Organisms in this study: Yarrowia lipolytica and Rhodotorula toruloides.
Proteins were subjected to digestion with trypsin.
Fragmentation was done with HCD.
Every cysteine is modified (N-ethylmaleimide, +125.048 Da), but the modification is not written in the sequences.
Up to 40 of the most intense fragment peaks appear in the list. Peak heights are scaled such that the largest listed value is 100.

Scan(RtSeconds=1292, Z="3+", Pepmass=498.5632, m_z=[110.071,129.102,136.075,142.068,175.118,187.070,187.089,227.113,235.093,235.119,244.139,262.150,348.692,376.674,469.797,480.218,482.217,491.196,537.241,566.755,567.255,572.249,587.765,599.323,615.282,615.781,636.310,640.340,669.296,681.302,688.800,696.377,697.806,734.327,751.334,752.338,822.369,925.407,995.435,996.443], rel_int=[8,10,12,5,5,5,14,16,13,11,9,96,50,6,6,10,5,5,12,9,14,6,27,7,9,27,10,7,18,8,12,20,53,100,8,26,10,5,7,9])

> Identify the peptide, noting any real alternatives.
VGYTGGHADSPNYR
Posterior probability: 0.99
Runners-up: -

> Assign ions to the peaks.
175.118 -> y1; 636.310 -> y5; 751.334 -> y6; 822.369 -> y7; 480.218 -> y8²⁺; 537.241 -> y10²⁺; 587.765 -> y11²⁺; 669.296 -> y12²⁺; 697.806 -> y13²⁺; 688.800 -> y13-H2O²⁺; 129.102 -> a2; 110.071 -> imm H; 136.075 -> imm Y

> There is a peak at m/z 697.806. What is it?
m/z 697.806, ion y13²⁺, the last 13 residues (GYTGGHADSPNYR), charge 2+.